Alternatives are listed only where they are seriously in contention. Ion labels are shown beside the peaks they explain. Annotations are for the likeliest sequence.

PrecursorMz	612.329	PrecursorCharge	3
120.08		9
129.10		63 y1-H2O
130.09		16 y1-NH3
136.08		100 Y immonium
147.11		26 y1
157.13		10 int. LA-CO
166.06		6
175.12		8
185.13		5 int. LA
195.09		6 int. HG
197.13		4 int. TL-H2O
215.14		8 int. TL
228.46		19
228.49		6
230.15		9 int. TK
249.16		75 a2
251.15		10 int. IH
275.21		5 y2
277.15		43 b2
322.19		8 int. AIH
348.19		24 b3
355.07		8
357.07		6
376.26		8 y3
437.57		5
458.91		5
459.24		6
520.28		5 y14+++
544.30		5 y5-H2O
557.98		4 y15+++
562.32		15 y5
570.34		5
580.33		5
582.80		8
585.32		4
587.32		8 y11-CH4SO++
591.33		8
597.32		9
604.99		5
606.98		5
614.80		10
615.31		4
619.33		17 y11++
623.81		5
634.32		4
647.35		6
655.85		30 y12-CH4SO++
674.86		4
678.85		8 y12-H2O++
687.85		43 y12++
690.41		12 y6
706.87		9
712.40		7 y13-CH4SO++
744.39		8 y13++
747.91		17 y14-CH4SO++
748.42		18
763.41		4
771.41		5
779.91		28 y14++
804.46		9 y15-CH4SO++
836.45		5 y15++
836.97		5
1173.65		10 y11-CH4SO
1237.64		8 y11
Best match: YLAIHGM(+15.99)ETLKGETKK [0.99]
Chemical formula: C81H135N21O25S
Calculated mass: 1833.9659 Da
Backbone bonds with an ion: 10 of 15
Species: Homo sapiens
Measured neutral mass: 1833.965 Da
Order not fixed by the main ion series: G6-L10, G12-E13

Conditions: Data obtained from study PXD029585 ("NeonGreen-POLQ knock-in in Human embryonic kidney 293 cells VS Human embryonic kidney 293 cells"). The sample was taken from Homo sapiens. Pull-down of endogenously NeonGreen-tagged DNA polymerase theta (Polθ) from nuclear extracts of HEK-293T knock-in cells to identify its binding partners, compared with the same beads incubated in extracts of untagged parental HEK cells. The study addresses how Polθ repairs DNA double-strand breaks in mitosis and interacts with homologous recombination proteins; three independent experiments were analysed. The sample: strain: HEK-293T; material: nuclear extract; extract: mNeonGreen-Trap immunoprecipitation. Digestion protease: trypsin. The mass spectrometer used was Orbitrap Exploris 480, with HCD as the fragmentation method.